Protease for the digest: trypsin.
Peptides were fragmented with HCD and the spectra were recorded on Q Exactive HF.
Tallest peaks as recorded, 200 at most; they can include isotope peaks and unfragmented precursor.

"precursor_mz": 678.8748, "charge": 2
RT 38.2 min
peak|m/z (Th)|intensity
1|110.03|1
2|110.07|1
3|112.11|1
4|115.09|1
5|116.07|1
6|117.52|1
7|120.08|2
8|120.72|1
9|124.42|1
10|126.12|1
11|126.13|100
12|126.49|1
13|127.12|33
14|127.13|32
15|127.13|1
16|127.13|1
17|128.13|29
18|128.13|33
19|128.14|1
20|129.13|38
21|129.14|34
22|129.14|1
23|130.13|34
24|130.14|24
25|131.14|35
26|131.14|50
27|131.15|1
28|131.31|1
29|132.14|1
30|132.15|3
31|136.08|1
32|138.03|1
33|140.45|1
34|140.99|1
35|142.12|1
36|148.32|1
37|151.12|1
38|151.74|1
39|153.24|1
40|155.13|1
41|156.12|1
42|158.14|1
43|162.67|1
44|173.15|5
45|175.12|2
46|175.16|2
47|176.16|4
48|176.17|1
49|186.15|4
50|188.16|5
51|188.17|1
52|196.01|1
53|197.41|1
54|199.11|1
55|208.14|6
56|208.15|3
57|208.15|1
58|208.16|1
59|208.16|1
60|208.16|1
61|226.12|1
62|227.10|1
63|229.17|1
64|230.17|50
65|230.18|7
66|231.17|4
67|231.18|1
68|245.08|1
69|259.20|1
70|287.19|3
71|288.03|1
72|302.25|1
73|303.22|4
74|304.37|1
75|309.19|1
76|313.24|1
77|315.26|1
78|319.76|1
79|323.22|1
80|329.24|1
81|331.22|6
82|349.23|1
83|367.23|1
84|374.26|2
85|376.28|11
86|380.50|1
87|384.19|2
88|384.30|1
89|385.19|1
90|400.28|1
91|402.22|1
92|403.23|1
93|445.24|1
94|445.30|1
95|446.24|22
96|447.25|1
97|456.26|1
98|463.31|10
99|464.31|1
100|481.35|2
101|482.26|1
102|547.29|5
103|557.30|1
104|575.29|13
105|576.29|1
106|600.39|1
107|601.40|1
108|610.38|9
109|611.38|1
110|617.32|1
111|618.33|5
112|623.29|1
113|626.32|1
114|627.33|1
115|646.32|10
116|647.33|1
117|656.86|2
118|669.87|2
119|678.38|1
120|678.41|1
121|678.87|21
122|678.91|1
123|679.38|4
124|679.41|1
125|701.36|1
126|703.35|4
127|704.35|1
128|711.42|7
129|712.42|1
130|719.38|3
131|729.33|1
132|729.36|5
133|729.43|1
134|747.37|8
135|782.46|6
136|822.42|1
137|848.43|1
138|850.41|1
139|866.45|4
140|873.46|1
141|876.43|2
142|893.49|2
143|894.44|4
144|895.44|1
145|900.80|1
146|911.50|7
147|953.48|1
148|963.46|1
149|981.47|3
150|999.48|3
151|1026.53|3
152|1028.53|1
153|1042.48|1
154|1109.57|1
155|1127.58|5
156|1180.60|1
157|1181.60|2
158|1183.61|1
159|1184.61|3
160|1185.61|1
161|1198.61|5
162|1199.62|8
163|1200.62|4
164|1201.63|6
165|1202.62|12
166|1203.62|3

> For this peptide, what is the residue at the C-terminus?
K, that is, lysine.

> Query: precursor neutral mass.
1355.735 Da. Working: subtract the proton mass 1.00728 from the m/z, then multiply by 2.

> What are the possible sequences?
(tmt)-TDEATFSK(tmt), almost certain, 99%

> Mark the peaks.
376.28 = y1 +K(tmt), 463.31 = y2 +S, 610.38 = y3 +F, 711.42 = y4 +T, 782.46 = y5 +A, 911.50 = y6 +E, 456.26 = y6++, 1026.53 = y7 +D, 331.22 = b1 +(tmt)-T, 446.24 = b2 +D, 575.29 = b3 +E, 646.32 = b4 +A, 747.37 = b5 +T, 894.44 = b6 +F, 981.47 = b7 +S, 445.30 = y2-H2O, 893.49 = y6-H2O, 729.36 = b5-H2O, 876.43 = b6-H2O, 963.46 = b7-H2O, 303.22 = a1, 547.29 = a3, 618.33 = a4, 719.38 = a5, 866.45 = a6, 953.48 = a7, 669.87 = precursor-H2O++, 678.87 = precursor++, 245.08 = DE internal, 120.08 = Imm-F, 230.17 = intact tag, 126.12 = reporter, 126.13 = reporter, 127.12 = reporter, 127.13 = reporter, 127.13 = reporter, 127.13 = reporter, 128.13 = reporter, 128.13 = reporter, 128.14 = reporter, 129.13 = reporter, 129.14 = reporter, 129.14 = reporter, 130.13 = reporter, 130.14 = reporter, 131.14 = reporter, 131.14 = reporter, 131.15 = reporter, 231.17 = intact tag isotope, 447.25 = b2 isotope, 464.31 = y2 isotope, 576.29 = b3 isotope, 611.38 = y3 isotope, 647.33 = b4 isotope, 679.38 = precursor++ isotope, 712.42 = y4 isotope, 895.44 = b6 isotope

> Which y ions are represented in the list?
y1, y2, y3, y4, y5, y6 and y7.

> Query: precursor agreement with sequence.
+0.9 ppm, based on a calculated m/z of 678.8742.